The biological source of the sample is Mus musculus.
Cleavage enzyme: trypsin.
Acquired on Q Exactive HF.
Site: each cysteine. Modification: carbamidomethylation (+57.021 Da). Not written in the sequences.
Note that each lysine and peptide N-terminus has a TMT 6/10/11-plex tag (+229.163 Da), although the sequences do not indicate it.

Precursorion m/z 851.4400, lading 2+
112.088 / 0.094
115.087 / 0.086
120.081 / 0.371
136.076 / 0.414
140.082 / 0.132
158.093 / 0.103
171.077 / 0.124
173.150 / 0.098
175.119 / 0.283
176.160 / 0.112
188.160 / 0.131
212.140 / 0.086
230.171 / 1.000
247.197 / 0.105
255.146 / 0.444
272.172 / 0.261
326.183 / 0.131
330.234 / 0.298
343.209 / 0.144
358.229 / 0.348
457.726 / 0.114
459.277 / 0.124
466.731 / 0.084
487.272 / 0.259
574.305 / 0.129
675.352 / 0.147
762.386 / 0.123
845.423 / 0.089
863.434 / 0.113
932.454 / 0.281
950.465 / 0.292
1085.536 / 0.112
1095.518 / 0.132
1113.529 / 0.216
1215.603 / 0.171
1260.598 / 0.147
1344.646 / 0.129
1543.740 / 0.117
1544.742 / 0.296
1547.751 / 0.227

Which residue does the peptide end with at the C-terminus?
R, that is, arginine.

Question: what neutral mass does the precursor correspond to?
With 1.00728 as the proton mass, (m/z − 1.00728) × 2 = 1700.865 Da.

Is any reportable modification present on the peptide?
No modification to report.

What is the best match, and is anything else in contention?
QESTSTSYFVAPR
Certainty: high
Lower-ranked matches: none

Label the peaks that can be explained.
- cleaved tag, 230.171
- y2-NH3, 255.146
- immonium Y, 136.076
- immonium F, 120.081
- b1, 358.229
- a1, 330.234
- b7, 950.465
- y1, 175.119
- b7-H2O, 932.454
- y2, 272.172
- b2, 487.272
- b8, 1113.529
- y11, 1215.603
- b9, 1260.598
- b4, 675.352
- y3, 343.209
- b8-H2O, 1095.518
- y3-NH3, 326.183
- b3, 574.305
- y12, 1344.646
- a2, 459.277
- b5, 762.386
- b6, 863.434
- a8, 1085.536
- y1-NH3, 158.093
- immonium R-NH3, 112.088
- b6-H2O, 845.423

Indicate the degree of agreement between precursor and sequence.
m/z calculated: 851.4359. Resulting error: +4.8 ppm.